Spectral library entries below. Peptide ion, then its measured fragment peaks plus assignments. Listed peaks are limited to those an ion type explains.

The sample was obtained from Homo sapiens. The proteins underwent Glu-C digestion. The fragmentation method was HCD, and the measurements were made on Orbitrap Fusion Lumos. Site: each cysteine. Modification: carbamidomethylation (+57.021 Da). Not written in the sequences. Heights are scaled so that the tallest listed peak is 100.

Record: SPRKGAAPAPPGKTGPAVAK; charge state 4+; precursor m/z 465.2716
129.102 52 y1-H2O
130.086 8 y1-NH3
141.102 16 internal AP-CO
147.113 11 y1
169.097 17 internal AP
186.124 4 internal KG
200.140 4 y2-H2O
218.150 14 y2
243.158 5 y5++
252.135 5 internal PPG
283.177 6 internal PGK
299.177 5 b6++
334.696 16 b7++
341.538 20 y11+++
380.230 10 internal PPGK
383.223 20 b8++
397.569 9 y13+++
409.736 4 b9-H2O++
418.741 34 b9++
463.278 30 y10++
467.268 10 b10++
485.308 8 y5
502.799 7 y11-H2O++
511.804 100 y11++
542.330 18 y6
544.305 4 b12++
544.806 4 b12++ isotope
547.323 5 y12++
569.352 6 a6
580.321 4 b6-NH3
581.351 4 internal PRKGAA
595.849 8 y13++
597.348 12 b6
640.390 19 a7
643.378 23 y7
668.385 47 b7
808.479 11 a9
828.495 10 y9
836.474 26 b9
925.547 23 y10
1022.600 4 y11
ID confidence: near certain

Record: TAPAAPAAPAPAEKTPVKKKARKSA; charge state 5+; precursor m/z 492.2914
145.097 28 a2
173.092 15 b2
240.135 48 internal APA
311.171 7 internal APAA
337.187 8 internal PAAP
341.182 8 b4
394.209 9 b5-H2O
408.224 25 internal PAAPA
412.220 21 b5
479.262 23 internal PAAPAA
547.006 100 y15+++
556.866 9 y10++
570.685 16 y16+++
580.310 13 b7
603.036 44 y17+++
607.391 7 y11++
626.715 11 y18+++
627.049 17 y18+++ isotope
660.417 8 y6
671.440 7 y12++
682.745 8 y20+++
735.959 14 y13++
771.478 19 y14++
820.004 69 y15++
855.522 11 y16++
904.048 18 y17++
ID confidence: near certain